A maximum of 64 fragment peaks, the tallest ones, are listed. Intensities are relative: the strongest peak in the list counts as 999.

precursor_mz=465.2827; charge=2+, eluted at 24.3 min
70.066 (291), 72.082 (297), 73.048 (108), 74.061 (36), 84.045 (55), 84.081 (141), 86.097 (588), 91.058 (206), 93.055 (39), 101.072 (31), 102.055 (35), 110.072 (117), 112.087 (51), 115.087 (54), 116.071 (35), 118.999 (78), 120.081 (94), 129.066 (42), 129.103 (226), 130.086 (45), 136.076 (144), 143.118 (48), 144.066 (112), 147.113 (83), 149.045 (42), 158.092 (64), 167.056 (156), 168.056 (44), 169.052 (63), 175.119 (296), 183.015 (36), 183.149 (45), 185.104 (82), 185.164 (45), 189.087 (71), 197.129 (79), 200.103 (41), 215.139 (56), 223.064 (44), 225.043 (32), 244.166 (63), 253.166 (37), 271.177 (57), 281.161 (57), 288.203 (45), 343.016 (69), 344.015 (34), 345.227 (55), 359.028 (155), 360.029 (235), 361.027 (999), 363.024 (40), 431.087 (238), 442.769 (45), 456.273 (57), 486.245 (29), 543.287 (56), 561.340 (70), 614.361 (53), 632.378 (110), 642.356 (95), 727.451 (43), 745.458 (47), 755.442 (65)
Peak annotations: {"y1 +R": 175.119, "y2 +L": 288.203, "y5 +SSV": 561.340, "y6 +A": 632.378, "y7 +L": 745.458, "b1 +[Formyl]-R": 185.104, "b5": 543.287, "b6 +V": 642.356, "b7 +L": 755.442, "y1-NH3": 158.092, "y2-NH3": 271.177, "y6-H2O": 614.361, "y7-H2O": 727.451, "b2-NH3": 281.161, "p-H2O^2": 456.273, "imm V": 72.082, "imm L/I": 86.097, "imm R-NH3": 112.087}
Suggested sequence: [Formyl]-RLASSVLR (strong, 85%)
Modified residues: formylation on the N-terminus; Calculated mass: 928.5454 Da; Intensity explained: 31%; Backbone bonds with an ion: 6 of 7; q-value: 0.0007; From protein: Large ribosomal subunit protein eL19 (Rpl19, P84099); Position in protein: 9-16; Precursor neutral mass: 928.551 Da

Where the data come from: Organism: Mus musculus. Sample details: strain: RAW264.7; material: macrophage cell line whole-cell lysate; time: 20 minutes; extract: anti-Gpr54 immunoprecipitation, on-bead tryptic digest. Proteins were digested with trypsin. Tandem mass spectra were obtained on Q Exactive by means of HCD fragmentation.